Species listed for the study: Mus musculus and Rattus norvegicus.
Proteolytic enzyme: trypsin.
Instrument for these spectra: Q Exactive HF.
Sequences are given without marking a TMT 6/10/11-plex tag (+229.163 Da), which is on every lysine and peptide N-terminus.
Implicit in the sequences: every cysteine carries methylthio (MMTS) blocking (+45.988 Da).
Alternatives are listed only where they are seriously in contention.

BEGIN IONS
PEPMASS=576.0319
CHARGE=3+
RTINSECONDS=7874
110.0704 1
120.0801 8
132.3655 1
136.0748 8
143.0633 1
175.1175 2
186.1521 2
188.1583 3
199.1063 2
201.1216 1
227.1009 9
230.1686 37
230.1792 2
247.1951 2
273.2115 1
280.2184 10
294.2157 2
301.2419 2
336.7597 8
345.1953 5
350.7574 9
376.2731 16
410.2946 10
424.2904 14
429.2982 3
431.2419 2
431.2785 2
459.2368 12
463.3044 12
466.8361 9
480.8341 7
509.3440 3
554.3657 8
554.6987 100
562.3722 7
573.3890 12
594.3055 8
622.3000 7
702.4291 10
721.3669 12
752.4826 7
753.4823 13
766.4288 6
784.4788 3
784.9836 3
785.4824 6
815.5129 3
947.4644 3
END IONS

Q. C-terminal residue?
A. Lysine, i.e. K.

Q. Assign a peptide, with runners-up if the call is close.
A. KLFIGM[+15.9949]VSK, near certain

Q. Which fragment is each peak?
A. y1 (376.27), y2 (463.30), y3 (562.37), y5 (766.43), b1²⁺ (294.22), b2²⁺ (350.76), b3²⁺ (424.29), b4²⁺ (480.83), b5²⁺ (509.34), y5-CH4SO (702.43), y6-CH4SO (815.51), precursor-CH4SO³⁺ (554.70), immonium F (120.08), whole tag (230.17)

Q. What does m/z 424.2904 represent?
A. The peak at m/z 424.2904 is the ion b3²⁺, which here means the first 3 residues (KLF), charge 2+.

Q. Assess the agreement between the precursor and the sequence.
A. Since the calculated m/z is 576.0350, the error works out to -5.4 ppm.

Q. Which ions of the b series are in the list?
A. b1, b2, b3, b4 and b5.

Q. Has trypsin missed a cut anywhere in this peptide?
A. Yes; the enzyme missed 1, after K1.